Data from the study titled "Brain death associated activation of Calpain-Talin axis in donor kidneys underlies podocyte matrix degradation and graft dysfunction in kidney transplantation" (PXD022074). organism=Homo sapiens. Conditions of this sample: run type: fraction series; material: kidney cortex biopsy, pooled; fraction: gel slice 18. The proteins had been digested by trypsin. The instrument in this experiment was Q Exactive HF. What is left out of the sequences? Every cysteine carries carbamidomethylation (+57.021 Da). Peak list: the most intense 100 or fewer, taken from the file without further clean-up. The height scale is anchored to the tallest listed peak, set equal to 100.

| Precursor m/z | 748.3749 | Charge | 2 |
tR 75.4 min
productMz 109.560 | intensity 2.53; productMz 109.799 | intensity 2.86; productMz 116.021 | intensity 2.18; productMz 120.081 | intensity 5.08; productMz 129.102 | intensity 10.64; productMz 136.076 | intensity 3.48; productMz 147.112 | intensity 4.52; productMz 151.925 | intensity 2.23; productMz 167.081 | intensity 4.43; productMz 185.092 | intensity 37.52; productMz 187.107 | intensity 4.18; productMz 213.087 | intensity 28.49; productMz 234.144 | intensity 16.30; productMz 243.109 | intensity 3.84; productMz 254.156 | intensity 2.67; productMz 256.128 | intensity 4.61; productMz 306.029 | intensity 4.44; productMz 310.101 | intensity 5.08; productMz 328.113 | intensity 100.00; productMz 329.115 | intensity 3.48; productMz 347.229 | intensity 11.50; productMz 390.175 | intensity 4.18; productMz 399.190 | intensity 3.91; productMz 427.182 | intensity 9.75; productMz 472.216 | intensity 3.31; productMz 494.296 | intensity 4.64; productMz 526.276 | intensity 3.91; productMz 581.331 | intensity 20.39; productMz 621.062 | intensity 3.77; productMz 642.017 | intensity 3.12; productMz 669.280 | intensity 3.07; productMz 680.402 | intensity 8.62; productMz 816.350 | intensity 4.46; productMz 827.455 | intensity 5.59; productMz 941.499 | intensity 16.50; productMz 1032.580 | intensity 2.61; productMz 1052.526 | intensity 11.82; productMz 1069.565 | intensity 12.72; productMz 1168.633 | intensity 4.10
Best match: [Delta:H(2)C(2)]-DADVQNFVSFISK, probability 0.80
Assignments:
- 147.112: y1 +K
- 234.144: y2 +S
- 347.229: y3 +I
- 494.296: y4 +F
- 581.331: y5 +S
- 680.402: y6 +V
- 827.455: y7 +F
- 941.499: y8 +N
- 1069.565: y9 +Q
- 1168.633: y10 +V
- 213.087: b2 +[Delta:H(2)C(2)]-DA
- 328.113: b3 +D
- 427.182: b4 +V
- 669.280: b6 +QN
- 816.350: b7 +F
- 129.102: y1-H2O
- 1052.526: y9-NH3
- 526.276: y9-H2O²⁺
- 310.101: b3-H2O
- 185.092: a2
- 399.190: a4
- 187.107: internal VS
- 243.109: internal QN
- 390.175: internal QNF
- 120.081: imm. F
- 329.115: b3+i